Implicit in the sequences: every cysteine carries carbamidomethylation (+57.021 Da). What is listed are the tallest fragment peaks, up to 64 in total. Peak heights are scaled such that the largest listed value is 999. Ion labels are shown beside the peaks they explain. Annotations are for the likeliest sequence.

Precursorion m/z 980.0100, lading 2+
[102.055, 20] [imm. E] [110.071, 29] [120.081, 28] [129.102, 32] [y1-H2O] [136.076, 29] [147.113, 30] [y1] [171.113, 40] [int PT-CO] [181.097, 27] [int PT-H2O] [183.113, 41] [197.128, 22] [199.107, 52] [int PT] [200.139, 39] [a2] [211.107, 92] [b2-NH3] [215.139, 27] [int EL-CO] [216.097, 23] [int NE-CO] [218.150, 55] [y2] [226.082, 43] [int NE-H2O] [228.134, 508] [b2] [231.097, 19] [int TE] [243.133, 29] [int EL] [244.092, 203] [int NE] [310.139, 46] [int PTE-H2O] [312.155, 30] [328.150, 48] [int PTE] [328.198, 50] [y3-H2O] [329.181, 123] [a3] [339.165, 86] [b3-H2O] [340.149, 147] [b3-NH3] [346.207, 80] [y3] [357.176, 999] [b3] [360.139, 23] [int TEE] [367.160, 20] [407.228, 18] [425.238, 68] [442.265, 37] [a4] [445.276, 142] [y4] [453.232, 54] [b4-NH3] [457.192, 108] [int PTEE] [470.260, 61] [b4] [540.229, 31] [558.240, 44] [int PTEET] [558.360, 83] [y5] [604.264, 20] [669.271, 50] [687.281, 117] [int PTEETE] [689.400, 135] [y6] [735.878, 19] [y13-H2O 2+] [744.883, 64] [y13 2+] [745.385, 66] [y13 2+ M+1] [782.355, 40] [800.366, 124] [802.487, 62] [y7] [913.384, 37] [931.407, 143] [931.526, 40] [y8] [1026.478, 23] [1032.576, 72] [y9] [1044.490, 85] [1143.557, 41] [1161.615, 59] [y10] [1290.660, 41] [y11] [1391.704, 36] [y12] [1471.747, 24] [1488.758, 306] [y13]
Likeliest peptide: INELPTEETEIMIVQAK with an M+1 precursor (probable, 90%)
Cleavages seen: 15 of 16 | Protein match: Bromodomain-containing protein 4 (BRD4, O60885) | Position in protein: 161-177 | Species: Homo sapiens | Precursor neutral mass: 1958.005 Da (M+1 peak)

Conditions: Organism of origin: Homo sapiens. Recorded for this sample: strain: HEK293; material: cells; extract: total proteome; method: SILAC labelling; fraction: 01. Digestion enzyme: trypsin. Fragmentation was carried out by HCD.